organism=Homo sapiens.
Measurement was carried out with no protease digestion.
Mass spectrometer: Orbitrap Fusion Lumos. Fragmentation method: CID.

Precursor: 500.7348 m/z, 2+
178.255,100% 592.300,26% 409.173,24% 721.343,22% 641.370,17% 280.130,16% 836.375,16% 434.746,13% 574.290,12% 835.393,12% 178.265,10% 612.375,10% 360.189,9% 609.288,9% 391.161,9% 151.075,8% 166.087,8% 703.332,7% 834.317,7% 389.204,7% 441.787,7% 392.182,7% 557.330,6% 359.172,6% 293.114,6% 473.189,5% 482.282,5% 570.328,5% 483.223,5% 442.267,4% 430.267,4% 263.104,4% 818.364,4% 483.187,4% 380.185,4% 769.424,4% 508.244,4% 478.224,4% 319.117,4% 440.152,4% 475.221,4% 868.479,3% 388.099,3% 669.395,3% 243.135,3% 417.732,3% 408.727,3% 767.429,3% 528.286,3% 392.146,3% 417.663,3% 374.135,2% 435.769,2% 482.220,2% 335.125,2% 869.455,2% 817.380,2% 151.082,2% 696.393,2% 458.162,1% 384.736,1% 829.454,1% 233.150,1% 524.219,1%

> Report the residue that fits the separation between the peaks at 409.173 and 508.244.
The residue matching the gap of 99.071 is valine (V), residue mass 99.068.

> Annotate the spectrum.
y1 = 166.087; y2 = 280.130; y3 = 409.173; y4 = 508.244; y5 = 609.288; b2 = 293.114; b3 = 392.182; b5 = 592.300; b6 = 721.343; b7 = 835.393; y2-NH3 = 263.104; y3-H2O = 391.161; y3-NH3 = 392.146; b4-H2O = 475.221; b5-H2O = 574.290; b6-H2O = 703.332; b7-H2O = 817.380; b7-NH3 = 818.364

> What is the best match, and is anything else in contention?
* YEVTVENF | 0.99

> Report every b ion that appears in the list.
b2, b3, b5, b6 and b7.